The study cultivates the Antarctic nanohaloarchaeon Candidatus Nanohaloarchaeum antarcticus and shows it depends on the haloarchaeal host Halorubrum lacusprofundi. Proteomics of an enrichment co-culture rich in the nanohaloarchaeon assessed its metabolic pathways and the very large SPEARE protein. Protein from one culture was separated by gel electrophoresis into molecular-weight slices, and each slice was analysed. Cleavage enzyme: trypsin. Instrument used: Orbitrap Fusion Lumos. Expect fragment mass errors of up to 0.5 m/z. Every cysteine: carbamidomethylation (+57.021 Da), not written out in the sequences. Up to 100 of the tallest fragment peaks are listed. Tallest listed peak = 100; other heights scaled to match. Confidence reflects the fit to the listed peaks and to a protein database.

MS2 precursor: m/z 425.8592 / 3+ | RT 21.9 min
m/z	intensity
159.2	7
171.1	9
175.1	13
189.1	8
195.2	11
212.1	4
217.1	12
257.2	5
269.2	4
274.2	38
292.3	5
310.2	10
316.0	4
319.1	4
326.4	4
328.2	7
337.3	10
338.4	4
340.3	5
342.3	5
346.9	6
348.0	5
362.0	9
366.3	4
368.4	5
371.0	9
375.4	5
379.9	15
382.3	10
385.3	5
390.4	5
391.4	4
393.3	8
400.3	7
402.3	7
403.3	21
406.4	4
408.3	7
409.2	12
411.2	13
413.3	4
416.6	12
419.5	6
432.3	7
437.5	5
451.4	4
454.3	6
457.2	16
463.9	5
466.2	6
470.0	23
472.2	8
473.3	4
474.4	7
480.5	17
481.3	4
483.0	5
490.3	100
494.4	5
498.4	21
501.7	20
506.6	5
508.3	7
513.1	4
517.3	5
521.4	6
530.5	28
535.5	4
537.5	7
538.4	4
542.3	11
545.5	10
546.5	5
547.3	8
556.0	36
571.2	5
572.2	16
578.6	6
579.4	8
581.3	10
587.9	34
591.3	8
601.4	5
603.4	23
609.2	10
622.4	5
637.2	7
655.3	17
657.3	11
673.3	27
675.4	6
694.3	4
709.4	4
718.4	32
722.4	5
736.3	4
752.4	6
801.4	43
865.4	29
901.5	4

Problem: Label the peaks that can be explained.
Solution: 490.3 [y4], 274.2 [y2], 587.9 [y10++], 718.4 [y6], 865.4 [y7], 530.5 [y9++], 673.3 [b6], 603.4 [y5], 403.3 [y3], 501.7 [y8++ or b9++], 411.2 [b4], 175.1 [y1], 217.1 [b2], 542.3 [b10-H2O++], 337.3 [b6++], 189.1 [a2]

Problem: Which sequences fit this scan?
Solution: TDGHM[Oxidation]DISEVR [firm]

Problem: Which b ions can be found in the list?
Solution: b2, b4 and b6.

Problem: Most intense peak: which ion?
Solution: m/z 490.3 is y4: the last 4 residues (SEVR), charge 1+.

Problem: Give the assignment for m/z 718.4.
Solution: m/z 718.4 = y6; the last 6 residues (DISEVR), charge 1+.